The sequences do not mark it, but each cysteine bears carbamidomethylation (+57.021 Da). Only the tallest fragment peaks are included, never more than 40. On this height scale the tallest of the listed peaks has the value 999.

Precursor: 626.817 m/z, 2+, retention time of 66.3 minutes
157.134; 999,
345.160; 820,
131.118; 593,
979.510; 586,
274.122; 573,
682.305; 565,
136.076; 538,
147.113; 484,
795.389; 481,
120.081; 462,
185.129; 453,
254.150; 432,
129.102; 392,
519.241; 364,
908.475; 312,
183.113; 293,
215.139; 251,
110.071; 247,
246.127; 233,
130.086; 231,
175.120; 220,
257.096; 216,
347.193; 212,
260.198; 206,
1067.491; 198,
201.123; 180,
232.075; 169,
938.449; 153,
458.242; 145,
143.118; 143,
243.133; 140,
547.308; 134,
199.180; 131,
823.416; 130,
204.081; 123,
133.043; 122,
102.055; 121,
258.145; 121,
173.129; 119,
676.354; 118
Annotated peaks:
y1 +K: 147.113
y3 +AE: 347.193
y5 +GD: 519.241
y6 +Y: 682.305
y7 +L: 795.389
y8 +L: 908.475
y9 +A: 979.510
b2 +LC: 274.122
b3 +A: 345.160
b4 +L: 458.242
y1-18: 129.102
y1-17: 130.086
y2-18: 258.145
a2: 246.127
int AL-28: 157.134
int AL: 185.129
int CA-28: 204.081
int CA: 232.075
imm(E): 102.055
imm(C(cam)): 133.043
imm(Y): 136.076
Candidate peptides:
* LCALLYGDAEK [0.99]
PTMs: only the fixed ones | Molecular formula: C55H89N13O18S | Monoisotopic mass: 1251.6169 Da | Explained intensity: 65% | Precursor neutral mass: 1251.619 Da

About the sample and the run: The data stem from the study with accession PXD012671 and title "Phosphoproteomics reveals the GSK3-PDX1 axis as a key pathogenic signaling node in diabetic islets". The study's record names Homo sapiens and Mus musculus. Experimental condition: material: pancreatic islets. Proteins were subjected to digestion with trypsin. The instrument was Q Exactive, and the fragmentation method was HCD.